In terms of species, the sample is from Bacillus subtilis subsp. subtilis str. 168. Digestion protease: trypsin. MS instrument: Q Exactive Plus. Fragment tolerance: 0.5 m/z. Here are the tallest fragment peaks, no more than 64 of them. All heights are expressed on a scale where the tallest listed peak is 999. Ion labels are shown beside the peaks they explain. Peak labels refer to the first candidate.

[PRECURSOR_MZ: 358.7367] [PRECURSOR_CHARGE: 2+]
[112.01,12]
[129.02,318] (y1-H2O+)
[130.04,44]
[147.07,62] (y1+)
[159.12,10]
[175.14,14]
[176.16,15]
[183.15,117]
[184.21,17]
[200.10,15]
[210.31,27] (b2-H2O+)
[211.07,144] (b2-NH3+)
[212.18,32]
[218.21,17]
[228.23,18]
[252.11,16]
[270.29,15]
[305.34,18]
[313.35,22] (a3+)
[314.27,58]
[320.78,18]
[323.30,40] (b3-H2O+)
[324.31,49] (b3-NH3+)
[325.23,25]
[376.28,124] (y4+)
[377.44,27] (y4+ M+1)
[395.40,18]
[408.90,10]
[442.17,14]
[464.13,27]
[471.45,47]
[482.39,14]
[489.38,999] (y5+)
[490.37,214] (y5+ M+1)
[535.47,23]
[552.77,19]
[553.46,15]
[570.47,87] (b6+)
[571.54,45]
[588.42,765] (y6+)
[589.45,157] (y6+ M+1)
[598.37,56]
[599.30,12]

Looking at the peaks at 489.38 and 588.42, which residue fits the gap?
The gap equals 99.04 and corresponds to valine (V), which has a residue mass of 99.07.

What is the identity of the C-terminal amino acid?
Lysine (K).

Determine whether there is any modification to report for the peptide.
No modifications to list.

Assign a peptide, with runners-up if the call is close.
KVIASAK (0.99)

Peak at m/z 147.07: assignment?
The ion observed at m/z 147.07 is y1+. It represents the last residue (K), charge 1+.

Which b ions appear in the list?
b6.

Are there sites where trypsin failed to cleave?
Yes, 1; the enzyme did not cut after K1.

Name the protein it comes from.
Cell wall-associated protease (wprA, P54423), residues 847 to 853.